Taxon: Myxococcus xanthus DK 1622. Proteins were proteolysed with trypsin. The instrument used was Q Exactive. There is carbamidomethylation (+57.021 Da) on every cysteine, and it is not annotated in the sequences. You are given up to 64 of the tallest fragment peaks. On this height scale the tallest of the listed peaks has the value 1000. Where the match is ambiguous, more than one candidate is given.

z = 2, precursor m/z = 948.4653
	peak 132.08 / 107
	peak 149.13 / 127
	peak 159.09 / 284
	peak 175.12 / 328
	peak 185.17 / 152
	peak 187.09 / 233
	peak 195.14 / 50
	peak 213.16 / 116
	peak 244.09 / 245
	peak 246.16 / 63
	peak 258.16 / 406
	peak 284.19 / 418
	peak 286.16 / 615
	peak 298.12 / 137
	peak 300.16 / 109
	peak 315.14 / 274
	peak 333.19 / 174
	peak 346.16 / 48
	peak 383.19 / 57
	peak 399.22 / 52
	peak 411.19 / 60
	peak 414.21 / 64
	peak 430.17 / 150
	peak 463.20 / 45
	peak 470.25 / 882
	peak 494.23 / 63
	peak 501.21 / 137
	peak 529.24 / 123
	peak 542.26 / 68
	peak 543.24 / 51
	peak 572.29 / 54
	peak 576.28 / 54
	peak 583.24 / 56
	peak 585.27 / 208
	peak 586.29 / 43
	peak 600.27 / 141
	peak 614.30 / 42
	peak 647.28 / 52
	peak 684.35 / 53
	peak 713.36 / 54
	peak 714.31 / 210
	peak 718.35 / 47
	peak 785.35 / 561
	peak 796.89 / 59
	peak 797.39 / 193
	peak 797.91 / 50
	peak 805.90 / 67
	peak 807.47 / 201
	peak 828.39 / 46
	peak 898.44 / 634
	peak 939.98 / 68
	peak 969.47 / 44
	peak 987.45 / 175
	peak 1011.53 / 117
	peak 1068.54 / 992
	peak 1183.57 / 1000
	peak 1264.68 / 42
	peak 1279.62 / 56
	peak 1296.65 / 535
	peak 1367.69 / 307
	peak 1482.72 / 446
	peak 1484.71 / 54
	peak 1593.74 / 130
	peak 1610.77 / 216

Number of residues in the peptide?
A total of 17 residues.

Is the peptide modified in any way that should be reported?
No modification to report.

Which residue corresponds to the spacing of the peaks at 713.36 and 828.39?
It works out to 115.03, which fits aspartate (D) (residue mass 115.03).

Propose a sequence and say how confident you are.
{"VWQDALDGLLAEDHSAR": "99%"}

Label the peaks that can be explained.
- 175.12: y1
- 246.16: y2
- 333.19: y3
- 470.25: y4
- 585.27: y5
- 714.31: y6
- 785.35: y7
- 898.44: y8
- 1011.53: y9
- 1068.54: y10
- 1183.57: y11
- 1296.65: y12
- 1367.69: y13
- 684.35: y13++
- 1482.72: y14
- 1610.77: y15
- 805.90: y15++
- 286.16: b2
- 529.24: b4
- 600.27: b5
- 713.36: b6
- 828.39: b7
- 1279.62: y12-NH3
- 1593.74: y15-NH3
- 796.89: y15-H2O++
- 797.39: y15-NH3++
- 258.16: a2
- 572.29: a5
- 244.09: int. QD
- 300.16: int. DAL
- 315.14: int. WQ
- 399.22: int. LDGL
- 430.17: int. WQD
- 501.21: int. WQDA
- 159.09: imm W